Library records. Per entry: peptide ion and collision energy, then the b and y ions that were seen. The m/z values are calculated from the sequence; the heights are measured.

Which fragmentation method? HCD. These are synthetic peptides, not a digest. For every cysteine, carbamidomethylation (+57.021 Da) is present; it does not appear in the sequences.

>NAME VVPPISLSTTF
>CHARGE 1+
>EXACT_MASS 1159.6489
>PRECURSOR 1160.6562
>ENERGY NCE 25
mass/charge|RA|Annotation
962.519|1.000|y9
706.450|0.080|b7
995.577|0.050|b10
793.482|0.040|b8
894.529|0.040|b9
593.366|0.010|b6
865.467|0.010|y8

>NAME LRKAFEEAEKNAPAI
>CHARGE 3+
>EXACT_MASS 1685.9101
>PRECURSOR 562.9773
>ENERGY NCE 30
mass/charge|RA|Annotation
778.415|1.000|b14++
694.370|0.930|b12++
132.102|0.614|y1
300.192|0.421|y3
437.743|0.228|b7++
658.852|0.211|b11++
473.261|0.175|b8++
813.446|0.175|y8
745.436|0.140|b6
742.409|0.123|y7
742.896|0.123|b13++
373.221|0.105|b6++
537.783|0.105|b9++
874.478|0.105|b7
1074.558|0.105|b9
203.139|0.088|y2
601.830|0.088|b10++
945.515|0.088|b8
308.700|0.070|b5++
469.325|0.070|b4
613.367|0.070|y6
787.420|0.070|y14++
942.489|0.070|y9
270.192|0.053|b2

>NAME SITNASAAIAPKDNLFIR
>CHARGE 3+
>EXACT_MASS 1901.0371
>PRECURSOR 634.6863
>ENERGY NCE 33
mass/charge|RA|Annotation
1002.573|1.000|y8
1073.610|0.660|y9
201.123|0.420|b2
851.468|0.410|y16++
501.790|0.360|y8++
708.404|0.280|y13++
743.922|0.230|y14++
1186.694|0.230|y10
662.398|0.220|y5
537.309|0.210|y9++
629.369|0.170|y11++
800.944|0.170|y15++
664.888|0.160|y12++
1257.731|0.160|y11
777.425|0.120|y6
175.119|0.090|y1
593.851|0.080|y10++
302.171|0.070|b3
905.520|0.070|y7
1328.769|0.070|y12
1415.801|0.060|y13
435.271|0.050|y3
453.264|0.050|y7++
487.251|0.040|b5
288.203|0.030|y2
548.355|0.030|y4
1486.838|0.020|y14

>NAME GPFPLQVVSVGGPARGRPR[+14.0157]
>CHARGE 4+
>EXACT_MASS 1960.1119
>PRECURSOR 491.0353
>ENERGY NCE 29
mass/charge|RA|Annotation
553.997|1.000|y16+++
562.326|0.880|y11++
725.423|0.660|y14++
611.860|0.630|y12++
661.394|0.590|y13++
155.081|0.540|b2
603.020|0.410|y17+++
469.276|0.350|y9++
781.966|0.250|y15++
518.810|0.150|y10++
302.150|0.120|b3
521.646|0.090|y15+++
640.345|0.080|b6
739.414|0.080|b7
375.220|0.060|y11+++
408.242|0.060|y12+++
441.265|0.050|y13+++
440.765|0.040|y8++
483.951|0.040|y14+++
512.287|0.030|b5
399.203|0.010|b4
830.492|0.010|y16++

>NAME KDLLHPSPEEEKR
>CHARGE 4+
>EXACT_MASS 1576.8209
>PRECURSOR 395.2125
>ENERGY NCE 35
mass/charge|RA|Annotation
394.201|1.000|y6++
787.394|0.530|y6
303.214|0.410|y2
561.299|0.410|y4
175.119|0.370|y1
437.717|0.330|y7++
690.342|0.310|y5
432.257|0.260|y3
486.243|0.230|y8++
874.427|0.200|y7
324.498|0.190|y8+++
971.479|0.150|y8
470.297|0.140|b4
607.356|0.120|b5
357.213|0.110|b3
244.129|0.100|b2
396.224|0.090|b7++
554.773|0.080|y9++
216.632|0.070|y3++
370.184|0.070|y9+++
304.182|0.040|b5++
483.916|0.040|y12+++
509.272|0.030|b9++
152.111|0.020|y2++
281.153|0.020|y4++
345.674|0.020|y5++
445.574|0.020|y11+++
611.315|0.020|y10++
444.751|0.010|b8++

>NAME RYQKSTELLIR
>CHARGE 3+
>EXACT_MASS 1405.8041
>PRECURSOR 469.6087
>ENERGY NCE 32
mass/charge|RA|Annotation
175.119|1.000|y1
514.371|0.938|y4
448.230|0.688|b3
643.414|0.688|y5
401.287|0.625|y3
576.325|0.562|b4
744.461|0.500|y6
831.493|0.438|y7
320.172|0.312|b2
288.203|0.250|y2
332.182|0.250|b5++
416.250|0.125|y7++
560.311|0.062|b9++

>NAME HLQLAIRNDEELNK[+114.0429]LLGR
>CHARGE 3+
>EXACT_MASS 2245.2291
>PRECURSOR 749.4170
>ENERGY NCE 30
mass/charge|RA|Annotation
998.550|1.000|y16++
1055.092|0.450|y17++
251.150|0.390|b2
934.521|0.240|y15++
877.979|0.150|y14++
1056.616|0.060|y8
531.296|0.050|b9++
842.460|0.050|y13++
1185.659|0.050|y9
379.209|0.040|b3
660.339|0.040|b11++
175.119|0.030|y1
232.140|0.030|y2
458.309|0.030|y4
492.293|0.030|b4
595.817|0.030|b10++
814.489|0.030|y6
927.573|0.030|y7
345.224|0.020|y3
563.330|0.020|b5
716.881|0.020|b12++
773.902|0.020|b13++
785.918|0.020|y12++
951.513|0.020|b15++
464.290|0.010|y7++
700.446|0.010|y5
894.971|0.010|b14++
1008.055|0.010|b16++

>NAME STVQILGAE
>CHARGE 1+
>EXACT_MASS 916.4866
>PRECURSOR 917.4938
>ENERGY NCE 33
mass/charge|RA|Annotation
416.214|1.000|b4
529.298|0.550|b5
288.155|0.190|b3
189.087|0.170|b2
389.203|0.140|y4
502.287|0.100|y5
276.119|0.080|y3
148.060|0.070|y1
219.098|0.070|y2
642.382|0.070|b6
699.404|0.050|b7
630.346|0.040|y6

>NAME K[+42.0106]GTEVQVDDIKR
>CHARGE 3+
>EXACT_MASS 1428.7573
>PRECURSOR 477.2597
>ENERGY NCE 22
mass/charge|RA|Annotation
630.333|1.000|y11++
646.352|0.860|y5
601.822|0.830|y10++
745.420|0.620|y6
685.352|0.450|b6
557.293|0.430|b5
228.134|0.320|b2
343.179|0.320|b6++
458.225|0.290|b4
486.777|0.280|y8++
531.325|0.240|y4
551.299|0.210|y9++
373.214|0.190|y6++
437.243|0.180|y7++
208.653|0.150|y3++
323.680|0.150|y5++
873.479|0.150|y7
266.166|0.140|y4++
329.182|0.130|b3
279.150|0.090|b5++
416.298|0.090|y3
392.714|0.080|b7++
1014.474|0.070|b9
175.119|0.040|y1
303.214|0.040|y2
784.420|0.030|b7
899.447|0.030|b8

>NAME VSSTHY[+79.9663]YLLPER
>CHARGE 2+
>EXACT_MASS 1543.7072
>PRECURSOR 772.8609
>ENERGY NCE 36
mass/charge|RA|Annotation
1033.475|1.000|y7
401.214|0.920|y3
175.119|0.720|y1
585.771|0.630|y8++
514.298|0.250|y4
723.327|0.220|y11++
1170.534|0.220|y8
627.382|0.190|y5
679.811|0.160|y10++
790.446|0.130|y6
918.339|0.130|b7
1031.423|0.130|b8
187.108|0.120|b2
512.246|0.120|b5
636.295|0.110|y9++
1144.507|0.070|b9

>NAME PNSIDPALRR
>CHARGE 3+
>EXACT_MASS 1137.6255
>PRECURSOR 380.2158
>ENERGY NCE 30
mass/charge|RA|Annotation
306.701|1.000|y5++
521.294|0.170|y9++
175.119|0.100|y1
464.272|0.080|y8++
212.103|0.070|b2
612.394|0.060|y5
364.214|0.040|y6++
527.246|0.040|b5
299.135|0.030|b3
515.341|0.030|y4
420.756|0.020|y7++
727.421|0.020|y6

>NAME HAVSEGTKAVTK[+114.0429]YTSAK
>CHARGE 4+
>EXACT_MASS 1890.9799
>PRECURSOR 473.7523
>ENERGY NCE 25
mass/charge|RA|Annotation
569.293|1.000|y5
406.230|0.790|y4
490.762|0.270|b10++
305.182|0.250|y3
541.285|0.190|b11++
147.113|0.160|y1
209.103|0.150|b2
441.905|0.150|b12+++
441.227|0.140|b9++
524.246|0.120|b5
529.942|0.120|b14+++
662.354|0.110|b12++
684.878|0.110|y12++
308.172|0.100|b3
496.260|0.100|b13+++
541.796|0.100|y9++
682.315|0.090|b7
218.150|0.080|y2
456.743|0.080|y7++
395.204|0.070|b4
605.843|0.070|y10++
285.150|0.060|y5++
437.914|0.060|y11+++
456.921|0.050|y12+++
811.431|0.050|y6

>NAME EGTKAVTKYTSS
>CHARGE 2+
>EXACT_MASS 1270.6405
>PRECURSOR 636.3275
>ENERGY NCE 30
mass/charge|RA|Annotation
856.441|1.000|y8
583.806|0.740|b11++
686.336|0.740|y6
785.404|0.710|y7
687.367|0.690|b7
571.806|0.680|y11++
540.290|0.670|b10++
586.320|0.620|b6
294.130|0.580|y3
193.082|0.550|y2
492.772|0.500|y9++
978.525|0.430|b9
487.251|0.410|b5
585.288|0.410|y5
815.462|0.340|b8
543.295|0.270|y10++
457.193|0.250|y4
106.050|0.220|y1
489.766|0.200|b9++

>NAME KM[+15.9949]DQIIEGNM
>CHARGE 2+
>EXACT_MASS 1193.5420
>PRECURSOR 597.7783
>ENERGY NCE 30
mass/charge|RA|Annotation
632.307|1.000|b5
745.391|0.860|b6
150.058|0.530|y1
874.434|0.310|b7
264.101|0.270|y2
321.123|0.230|y3
450.165|0.200|y4
931.455|0.170|b8
519.223|0.160|b4
1045.498|0.150|b9
373.199|0.120|b6++
437.721|0.090|b7++
563.249|0.080|y5
276.138|0.070|b2
316.657|0.050|b5++
466.231|0.030|b8++
676.333|0.030|y6
523.253|0.020|b9++